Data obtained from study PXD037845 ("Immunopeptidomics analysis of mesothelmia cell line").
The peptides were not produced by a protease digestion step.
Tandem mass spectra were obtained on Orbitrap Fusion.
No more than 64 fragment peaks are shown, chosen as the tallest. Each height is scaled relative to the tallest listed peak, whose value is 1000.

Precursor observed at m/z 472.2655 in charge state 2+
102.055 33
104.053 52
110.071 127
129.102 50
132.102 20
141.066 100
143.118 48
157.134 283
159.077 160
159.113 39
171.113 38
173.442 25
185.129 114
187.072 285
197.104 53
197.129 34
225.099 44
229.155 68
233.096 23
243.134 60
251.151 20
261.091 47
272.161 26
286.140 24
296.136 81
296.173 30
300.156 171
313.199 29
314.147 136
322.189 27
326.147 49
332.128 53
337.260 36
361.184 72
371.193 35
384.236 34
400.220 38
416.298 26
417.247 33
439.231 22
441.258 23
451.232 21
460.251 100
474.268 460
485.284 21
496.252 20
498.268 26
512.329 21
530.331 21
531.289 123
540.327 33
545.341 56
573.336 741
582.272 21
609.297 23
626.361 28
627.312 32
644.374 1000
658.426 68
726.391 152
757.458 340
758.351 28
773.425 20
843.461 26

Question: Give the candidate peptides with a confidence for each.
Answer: GELAVGREI
Confidence: 99%

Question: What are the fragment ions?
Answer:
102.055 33 [Imm-E]
104.053 52 [?]
110.071 127 [?]
129.102 50 [?]
132.102 20 [y_1]
141.066 100 [?]
143.118 48 [int(AV-CO)]
157.134 283 [int(LA-CO)]
159.077 160 [a_2]
159.113 39 [?]
171.113 38 [int(AV)]
173.442 25 [?]
185.129 114 [int(LA)]
187.072 285 [b_2]
197.104 53 [?]
197.129 34 [?]
225.099 44 [?]
229.155 68 [?]
233.096 23 [?]
243.134 60 [y_2-H2O]
251.151 20 [?]
261.091 47 [?]
272.161 26 [a_3]
286.140 24 [?]
296.136 81 [?]
296.173 30 [?]
300.156 171 [b_3]
313.199 29 [int(VGR)]
314.147 136 [?]
322.189 27 [?]
326.147 49 [?]
332.128 53 [?]
337.260 36 [?]
361.184 72 [?]
371.193 35 [b_4]
384.236 34 [int(AVGR)]
400.220 38 [y_3-NH3]
416.298 26 [?]
417.247 33 [y_3]
439.231 22 [?]
441.258 23 [?]
451.232 21 [?]
460.251 100 [?]
474.268 460 [y_4]
485.284 21 [?]
496.252 20 [?]
498.268 26 [?]
512.329 21 [?]
530.331 21 [?]
531.289 123 [?]
540.327 33 [?]
545.341 56 [?]
573.336 741 [y_5]
582.272 21 [?]
609.297 23 [?]
626.361 28 [y_6-H2O]
627.312 32 [?]
644.374 1000 [y_6]
658.426 68 [?]
726.391 152 [?]
757.458 340 [y_7]
758.351 28 [?]
773.425 20 [?]
843.461 26 [?]

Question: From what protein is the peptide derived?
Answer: Mitogen-activated protein kinase kinase kinase 1 (MAP3K1, Q13233), residues 715 to 723.

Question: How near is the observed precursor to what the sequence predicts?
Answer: Theory gives m/z 472.2640; the error is then +3.2 ppm.